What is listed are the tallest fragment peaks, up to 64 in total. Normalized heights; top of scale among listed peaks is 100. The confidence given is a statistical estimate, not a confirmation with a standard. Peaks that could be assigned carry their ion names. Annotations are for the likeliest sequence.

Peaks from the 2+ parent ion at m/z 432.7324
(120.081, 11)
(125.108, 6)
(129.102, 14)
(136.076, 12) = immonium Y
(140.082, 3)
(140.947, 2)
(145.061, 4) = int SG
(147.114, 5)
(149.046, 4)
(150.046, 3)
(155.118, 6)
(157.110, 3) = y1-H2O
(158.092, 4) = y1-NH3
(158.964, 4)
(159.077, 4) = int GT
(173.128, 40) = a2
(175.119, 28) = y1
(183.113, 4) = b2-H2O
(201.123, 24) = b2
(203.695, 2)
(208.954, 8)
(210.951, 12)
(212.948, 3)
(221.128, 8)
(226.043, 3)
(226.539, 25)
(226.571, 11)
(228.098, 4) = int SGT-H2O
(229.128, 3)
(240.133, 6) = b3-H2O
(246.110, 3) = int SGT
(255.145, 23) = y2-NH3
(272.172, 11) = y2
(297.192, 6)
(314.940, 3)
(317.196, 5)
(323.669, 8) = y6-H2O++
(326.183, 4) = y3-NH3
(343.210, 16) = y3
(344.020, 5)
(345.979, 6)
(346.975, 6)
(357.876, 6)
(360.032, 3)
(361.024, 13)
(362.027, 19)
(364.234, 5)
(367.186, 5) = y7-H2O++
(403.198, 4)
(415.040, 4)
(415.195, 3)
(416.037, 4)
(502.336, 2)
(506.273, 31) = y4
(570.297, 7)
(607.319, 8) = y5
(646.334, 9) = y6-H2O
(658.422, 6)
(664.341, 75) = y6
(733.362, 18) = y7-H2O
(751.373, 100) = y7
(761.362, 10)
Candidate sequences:
#1 LSGTYAPR [0.99]
Calculated mass: 863.4501 Da; Share of listed intensity explained: 64%; Cleavages seen: 7 of 7; Observed mass: 863.450 Da

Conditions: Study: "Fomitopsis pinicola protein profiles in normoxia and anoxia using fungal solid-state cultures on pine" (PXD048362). The sample comes from Fomitopsis pinicola. The peptides result from digestion with trypsin. Note that the instrument was Orbitrap Exploris 480.